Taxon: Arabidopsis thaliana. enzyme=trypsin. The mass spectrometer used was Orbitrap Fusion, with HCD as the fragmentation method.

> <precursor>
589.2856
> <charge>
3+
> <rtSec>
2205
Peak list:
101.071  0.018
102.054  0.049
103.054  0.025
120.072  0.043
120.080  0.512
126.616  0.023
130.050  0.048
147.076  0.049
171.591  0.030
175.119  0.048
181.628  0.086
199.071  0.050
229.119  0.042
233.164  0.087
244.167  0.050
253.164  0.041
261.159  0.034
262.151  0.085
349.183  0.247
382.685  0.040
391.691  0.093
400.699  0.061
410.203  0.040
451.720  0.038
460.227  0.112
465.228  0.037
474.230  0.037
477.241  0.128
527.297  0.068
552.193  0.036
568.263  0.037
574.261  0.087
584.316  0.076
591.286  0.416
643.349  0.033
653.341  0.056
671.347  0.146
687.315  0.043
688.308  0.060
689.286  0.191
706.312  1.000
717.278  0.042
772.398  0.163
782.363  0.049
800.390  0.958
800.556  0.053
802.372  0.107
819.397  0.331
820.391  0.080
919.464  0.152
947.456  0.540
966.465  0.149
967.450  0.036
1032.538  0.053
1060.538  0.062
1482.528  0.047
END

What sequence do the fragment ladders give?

The precursor is at m/z 589.2856, its charge is 3+, and its neutral mass is 1764.835 Da.

y-ion series, C-terminus onward, starting at 19.018 (water plus a proton):
y1 175.119: +156.101 = R
y2 262.151: +87.032 = S
y3 349.183: +87.032 = S
y4 477.241: +128.058 = Q
y5 591.286: +114.045 = N
y6 706.312: +115.026 = D
y7 819.397: +113.085 = L/I
y8 966.465: +147.068 = F
How far from the last y ion to MH+? 799.38 = a stretch of undetermined residues

b ladder, read from the N-terminal end, beginning with a proton (1.007):
b ion 527.297: +526.290 = a stretch of undetermined residues
b ion 584.316: +57.019 = G
b ion 671.347: +87.031 = S
b ion 800.390: +129.043 = E
b ion 947.456: +147.066 = F
b ion 1060.538: +113.082 = L/I

Together the steps give [gap 526.290]GSEFLDNQSSR, with each open stretch written as its mass. Mass does not tell L from I, so L stands for either.

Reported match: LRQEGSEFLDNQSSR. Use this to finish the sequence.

526.290: LRQE, 526.286 by calculation
Calculated mass 1764.839 Da; observed 1764.835 Da.

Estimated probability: 0.99
Identified fragments: 175.119 y(1), 262.151 y(2), 349.183 y(3), 477.241 y(4), 591.286 y(5), 706.312 y(6), 819.397 y(7), 410.203 y(7)^2, 966.465 y(8), 527.297 b(4), 584.316 b(5), 671.347 b(6), 800.390 b(7), 400.699 b(7)^2, 947.456 b(8), 474.230 b(8)^2, 1060.538 b(9), 574.261 y(5)-NH3, 688.308 y(6)-H2O, 689.286 y(6)-NH3, 802.372 y(7)-NH3, 253.164 b(2)-NH3, 653.341 b(6)-H2O, 391.691 b(7)-H2O^2, 465.228 b(8)-H2O^2, 643.349 a(6), 772.398 a(7), 919.464 a(8), 229.119 int(LD), 233.164 int(FL-CO), 261.159 int(FL), 101.071 immonium Q, 102.054 immonium E, 120.080 immonium F